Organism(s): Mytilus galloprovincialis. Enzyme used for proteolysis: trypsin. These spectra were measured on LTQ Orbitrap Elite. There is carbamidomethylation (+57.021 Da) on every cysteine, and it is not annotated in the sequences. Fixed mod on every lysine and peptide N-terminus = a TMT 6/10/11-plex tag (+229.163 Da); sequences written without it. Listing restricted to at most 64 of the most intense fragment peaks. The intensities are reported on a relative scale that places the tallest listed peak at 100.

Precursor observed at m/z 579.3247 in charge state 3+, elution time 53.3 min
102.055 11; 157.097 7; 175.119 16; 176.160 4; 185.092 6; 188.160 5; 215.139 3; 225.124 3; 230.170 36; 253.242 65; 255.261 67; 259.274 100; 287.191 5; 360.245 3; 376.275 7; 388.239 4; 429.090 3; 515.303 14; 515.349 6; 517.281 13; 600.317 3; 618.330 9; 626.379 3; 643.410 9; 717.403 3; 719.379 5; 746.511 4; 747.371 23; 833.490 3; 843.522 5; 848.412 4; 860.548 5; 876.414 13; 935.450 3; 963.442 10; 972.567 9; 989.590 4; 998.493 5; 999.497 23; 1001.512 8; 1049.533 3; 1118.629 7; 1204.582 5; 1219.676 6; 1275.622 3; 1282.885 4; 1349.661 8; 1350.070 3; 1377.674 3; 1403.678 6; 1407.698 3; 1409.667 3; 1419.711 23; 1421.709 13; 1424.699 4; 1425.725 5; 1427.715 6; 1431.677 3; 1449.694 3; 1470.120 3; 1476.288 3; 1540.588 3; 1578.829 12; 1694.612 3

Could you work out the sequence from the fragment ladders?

The precursor, m/z 579.3247 with charge state 3+, has neutral mass 1734.952 Da.

The y-ion series, read from the C-terminus, with a start of 19.018 (water plus a proton):
y1 175.119: +156.101 = R
y ion 860.548: +685.429 = a gap that this step does not resolve
y ion 989.590: +129.042 = E
y ion 1118.629: +129.039 = E
y ion 1219.676: +101.047 = T
From the final y ion to the full peptide (MH+): 516.28 = perhaps T + W, after taking off the terminal +229.16 (order unknown)

For the b series, read from the N-terminus and start from a proton (1.007):
b1 287.191: +286.184 = G with the terminal +229.16
b2 388.239: +101.048 = T
b3 517.281: +129.042 = E
b4 618.330: +101.049 = T
b5 747.371: +129.041 = E
b6 876.414: +129.043 = E
b7 963.442: +87.028 = S
b9 1204.582: +241.140 = perhaps L/I + Q (order unknown)
MH+ minus water minus the last b ion: 513.37 = perhaps K(+229.16) + R (order unknown)

Between the cleavages of b 1204.582 and y 175.119, by the precursor mass: 357.27 = K(+229.16)

That gives GTETEES[241.140 Da]KR; these steps do not settle the rest.

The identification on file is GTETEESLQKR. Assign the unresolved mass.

LQ weighs 241.143, for the gap of 241.140.
Whole peptide: calculated 1734.952 Da, measured 1734.952.

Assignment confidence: 0.99
Marked peaks:
230.170 → intact tag
747.371 → b(5)
175.119 → y(1)
517.281 → b(3)
876.414 → b(6)
102.055 → E immonium
963.442 → b(7)
618.330 → b(4)
643.410 → y(3)-NH3
972.567 → y(6)-NH3
1118.629 → y(7)
515.349 → y(2)-NH3
1219.676 → y(8)
719.379 → a(5)
860.548 → y(5)
1204.582 → b(9)
843.522 → y(5)-NH3
287.191 → b(1)
848.412 → a(6)
388.239 → b(2)
989.590 → y(6)
600.317 → b(4)-H2O
935.450 → a(7)
360.245 → a(2)